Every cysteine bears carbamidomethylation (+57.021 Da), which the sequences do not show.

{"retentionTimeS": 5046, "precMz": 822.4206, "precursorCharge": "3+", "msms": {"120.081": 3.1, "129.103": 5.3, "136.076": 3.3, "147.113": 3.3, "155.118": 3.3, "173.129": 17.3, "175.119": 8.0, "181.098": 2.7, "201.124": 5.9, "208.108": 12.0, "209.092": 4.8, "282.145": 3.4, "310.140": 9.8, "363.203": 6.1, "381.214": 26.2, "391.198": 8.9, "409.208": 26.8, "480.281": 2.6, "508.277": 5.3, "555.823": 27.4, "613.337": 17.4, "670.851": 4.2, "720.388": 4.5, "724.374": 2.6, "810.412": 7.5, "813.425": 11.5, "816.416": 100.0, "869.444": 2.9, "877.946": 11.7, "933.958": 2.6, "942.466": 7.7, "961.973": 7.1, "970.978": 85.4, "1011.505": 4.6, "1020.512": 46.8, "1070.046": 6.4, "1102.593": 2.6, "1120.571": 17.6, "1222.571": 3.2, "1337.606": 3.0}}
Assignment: QPTVVGEEWVDDHSRETVILR
Conf.: high, 99%
PTMs: none; Theoretical neutral mass: 2464.2347 Da; Precursor error: +2.2 ppm; Explained intensity: 84%; Backbone bonds with an ion: 12 of 20; Protein: Cornulin (CRNN, Q9UBG3); Species: Homo sapiens
Fragment assignments: 173.129 int. TV-CO; 175.119 y1; 201.124 int. TV; 208.108 b2-H2O; 209.092 b2-NH3; 310.140 b3-NH3; 409.208 b4-NH3; 508.277 b5-NH3; 555.823 y9 2+; 613.337 y10 2+; 670.851 y11 2+; 720.388 y12 2+; 813.425 y13 2+; 816.416 prec-H2O 3+; 877.946 y14 2+; 933.958 y15-NH3 2+; 942.466 y15 2+; 961.973 y16-H2O 2+; 970.978 y16 2+; 1011.505 y17-H2O 2+; 1020.512 y17 2+; 1070.046 y18 2+; 1120.571 y19 2+; 1222.571 b11-H2O; 1337.606 b12-H2O

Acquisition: Sample source (organism): Homo sapiens. Sample details: material: saliva; clinical group: healthy; fraction: 6. Protease used: trypsin. Fragmented using HCD.